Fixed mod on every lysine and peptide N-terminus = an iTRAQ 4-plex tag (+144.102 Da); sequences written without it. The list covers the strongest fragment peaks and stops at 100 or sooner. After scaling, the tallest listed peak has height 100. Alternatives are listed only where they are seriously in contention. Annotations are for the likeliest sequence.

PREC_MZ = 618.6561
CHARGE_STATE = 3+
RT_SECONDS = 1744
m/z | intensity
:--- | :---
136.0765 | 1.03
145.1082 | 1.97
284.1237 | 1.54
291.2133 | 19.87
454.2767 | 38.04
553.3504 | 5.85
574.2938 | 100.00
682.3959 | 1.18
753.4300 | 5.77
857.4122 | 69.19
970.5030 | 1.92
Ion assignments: {"291.2133": "y1", "454.2767": "y2", "553.3504": "y3", "682.3959": "y4", "753.4300": "y5", "574.2938": "b4", "857.4122": "b7", "970.5030": "b8", "284.1237": "int(DPA)", "136.0765": "immonium Y", "145.1082": "whole tag"}
Putative peptide: INSDPADIMAEVYK (0.99)
Formula: C76[13C]6H132N18[15N]2O26S
Error: -1.1 ppm
Matched intensity: 100%
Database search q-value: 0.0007
Source protein: Peptidase C1A papain C-terminal domain-containing protein (COLO4_23087, A0A1R3IID4)
Protein positions: 237-250
Protein's organism: Corchorus olitorius

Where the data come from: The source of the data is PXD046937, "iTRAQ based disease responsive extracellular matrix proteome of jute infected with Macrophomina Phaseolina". Source species: Corchorus olitorius. Sample details: run type: fraction series; material: seedling extracellular matrix; extract: CaCl2-extracted cell wall proteins; itraq mix: uninfected control (114), Macrophomina phaseolina infected 24 h (115), 48 h (116), 96 h (117); fraction: SCX fraction 7. Peptides were produced with trypsin as the protease. Acquired on TripleTOF 6600.